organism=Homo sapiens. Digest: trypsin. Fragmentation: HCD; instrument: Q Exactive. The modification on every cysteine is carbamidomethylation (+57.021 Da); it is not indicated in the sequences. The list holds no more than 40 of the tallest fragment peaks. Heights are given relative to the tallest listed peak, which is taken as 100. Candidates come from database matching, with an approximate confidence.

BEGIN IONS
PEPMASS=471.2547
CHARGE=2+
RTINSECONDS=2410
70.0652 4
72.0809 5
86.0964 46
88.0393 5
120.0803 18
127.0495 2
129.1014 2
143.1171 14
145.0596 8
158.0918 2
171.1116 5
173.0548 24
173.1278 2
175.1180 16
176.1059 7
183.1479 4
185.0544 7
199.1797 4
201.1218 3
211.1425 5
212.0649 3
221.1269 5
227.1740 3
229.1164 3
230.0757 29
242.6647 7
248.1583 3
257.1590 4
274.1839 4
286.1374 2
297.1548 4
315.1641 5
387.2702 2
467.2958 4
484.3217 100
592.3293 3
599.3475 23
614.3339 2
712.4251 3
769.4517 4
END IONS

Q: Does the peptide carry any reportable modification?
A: No reportable modification.

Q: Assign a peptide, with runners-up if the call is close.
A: DGGIDPLVR (99%)

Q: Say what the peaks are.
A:
y(4)	484.3217
immonium L/I	86.0964
b(3)	230.0757
b(2)	173.0548
y(5)	599.3475
y(1)	175.1180
GI-CO internal	143.1171
a(2)	145.0596
y(4)++	242.6647
a(1)	88.0393
PL internal	211.1425
immonium V	72.0809
GI internal	171.1116
y(4)-NH3	467.2958
PL-CO internal	183.1479
y(7)	769.4517
y(2)	274.1839
immonium P	70.0652
y(2)-NH3	257.1590
ID-CO internal	201.1218
y(6)	712.4251
b(3)-H2O	212.0649
ID internal	229.1164
y(1)-NH3	158.0918
GID internal	286.1374
y(3)	387.2702

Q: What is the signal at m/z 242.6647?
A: The ion observed at m/z 242.6647 is y(4)++. It represents the last 4 residues (PLVR), charge 2+.

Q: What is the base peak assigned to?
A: m/z 484.3217 is y(4): the last 4 residues (PLVR), charge 1+.

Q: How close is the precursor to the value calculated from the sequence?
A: Compared with the calculated m/z (471.2562), the error amounts to -3.1 ppm.

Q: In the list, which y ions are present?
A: y1, y2, y3, y4, y5, y6 and y7.